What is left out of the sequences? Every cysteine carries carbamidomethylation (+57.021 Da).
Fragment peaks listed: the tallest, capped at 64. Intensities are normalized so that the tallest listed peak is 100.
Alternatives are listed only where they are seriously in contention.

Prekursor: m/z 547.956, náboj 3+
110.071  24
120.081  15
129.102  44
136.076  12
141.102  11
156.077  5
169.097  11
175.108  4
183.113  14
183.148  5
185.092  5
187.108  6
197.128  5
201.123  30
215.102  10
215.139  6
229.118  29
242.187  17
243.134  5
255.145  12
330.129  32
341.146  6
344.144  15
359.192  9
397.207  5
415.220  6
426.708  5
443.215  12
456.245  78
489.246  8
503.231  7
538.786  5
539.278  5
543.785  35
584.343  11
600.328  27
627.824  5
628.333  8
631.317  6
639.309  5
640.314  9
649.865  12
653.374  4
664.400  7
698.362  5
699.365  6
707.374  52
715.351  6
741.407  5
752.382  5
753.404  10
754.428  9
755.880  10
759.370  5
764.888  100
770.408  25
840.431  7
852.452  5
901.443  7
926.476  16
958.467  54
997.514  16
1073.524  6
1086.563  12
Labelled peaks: y15^2 = 764.888 | y5 = 456.245 | y10 = 958.467 | y14^2 = 707.374 | y11^2 = 543.785 | int(DDV) = 330.129 | a2 = 201.123 | b2 = 229.118 | y12^2 = 600.328 | y8 = 770.408 | int(LK) = 242.187 | b3 = 344.144 | y11 = 1086.563 | y13^2 = 649.865 | b4 = 443.215 | y6 = 584.343 | y15-H2O^2 = 755.880 | int(DV) = 215.102 | y4 = 359.192 | y9 = 901.443 | int(DV-CO) = 187.108 | a4 = 415.220 | y14-H2O^2 = 698.362 | y8-H2O = 752.382 | b7 = 741.407 | int(PS) = 185.092 | y2 = 175.108
Interpretation: IDDVLKGMGEKPPSGV
Assignment confidence: 0.99
Molecular formula: C71H120N18O24S
Calculated mass: 1640.8444 Da
Residues whose order the peaks leave open: G9-E10, P13-S14, G15-V16

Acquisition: Experimental condition: run type: standard. The spectra were recorded with HCD fragmentation. The peptides are synthetic standards.